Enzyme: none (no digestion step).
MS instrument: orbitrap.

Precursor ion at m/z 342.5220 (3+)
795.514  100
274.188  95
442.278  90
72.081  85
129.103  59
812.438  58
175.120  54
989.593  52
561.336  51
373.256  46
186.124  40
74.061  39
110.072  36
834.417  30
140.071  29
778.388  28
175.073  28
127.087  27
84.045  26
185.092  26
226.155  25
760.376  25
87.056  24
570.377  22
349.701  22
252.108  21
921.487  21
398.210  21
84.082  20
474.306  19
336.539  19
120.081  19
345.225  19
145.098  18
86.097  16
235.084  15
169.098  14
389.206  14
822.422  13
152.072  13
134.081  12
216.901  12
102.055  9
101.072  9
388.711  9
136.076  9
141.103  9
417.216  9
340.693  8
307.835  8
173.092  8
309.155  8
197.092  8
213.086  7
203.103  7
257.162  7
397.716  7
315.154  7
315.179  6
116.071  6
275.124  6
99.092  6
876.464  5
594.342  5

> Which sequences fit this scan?
1) NVNHSTVVR, confident, 99%

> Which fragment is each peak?
- 274.188: y2
- 72.081: imm(V)
- 812.438: y7
- 175.120: y1
- 561.336: y5
- 373.256: y3
- 186.124: a2
- 74.061: imm(T)
- 110.072: imm(H)
- 834.417: b8-NH3
- 87.056: a1
- 349.701: y6(2+)
- 398.210: y7-NH3(2+)
- 474.306: y4
- 417.216: b8-H2O(2+)
- 340.693: y6-H2O(2+)
- 197.092: b2-NH3
- 257.162: y2-NH3
- 397.716: y7-H2O(2+)

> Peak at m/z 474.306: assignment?
m/z: 474.306 | Ion: y4 | Description: the last 4 residues (TVVR), charge 1+